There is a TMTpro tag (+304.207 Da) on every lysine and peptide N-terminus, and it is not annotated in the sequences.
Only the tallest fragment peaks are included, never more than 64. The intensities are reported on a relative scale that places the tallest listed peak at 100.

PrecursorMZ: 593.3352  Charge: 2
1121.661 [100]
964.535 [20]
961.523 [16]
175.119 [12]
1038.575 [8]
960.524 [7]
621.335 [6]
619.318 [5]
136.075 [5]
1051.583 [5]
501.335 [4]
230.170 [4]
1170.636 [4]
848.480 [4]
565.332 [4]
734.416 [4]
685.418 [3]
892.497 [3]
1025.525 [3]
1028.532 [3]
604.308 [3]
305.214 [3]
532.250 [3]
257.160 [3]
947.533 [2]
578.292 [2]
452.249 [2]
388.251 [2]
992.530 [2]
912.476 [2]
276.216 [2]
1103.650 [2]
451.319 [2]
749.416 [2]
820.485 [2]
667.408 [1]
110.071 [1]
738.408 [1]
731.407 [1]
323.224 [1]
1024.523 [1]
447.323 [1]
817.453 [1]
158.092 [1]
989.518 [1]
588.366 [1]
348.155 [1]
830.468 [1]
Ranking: {"M[Oxidation]LPSYVR": 0.99}
Mods: oxidation on M1; Bonds covered: 5 of 6; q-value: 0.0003; Organism: Mus musculus; Observed mass: 1184.656 Da
Peaks accounted for:
mz,ion
136.075,immonium Y
158.092,y1-NH3
175.119,y1
257.160,y2-NH3
305.214,whole tag
452.249,b1
501.335,b2-CH4SO
565.332,b2
604.308,y5-NH3
621.335,y5
685.418,b4-CH4SO
731.407,b4-H2O
734.416,y6
749.416,b4
848.480,b5-CH4SO
912.476,b5

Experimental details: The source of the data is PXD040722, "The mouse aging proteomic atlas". In terms of species, the sample is from Mus musculus. Recorded for this sample: strain: C57BL/6J; genotype: wild type; mixed in run: ages 6, 15, 24 and 30 months. The digestion used trypsin. Spectrometer: Orbitrap Fusion Lumos.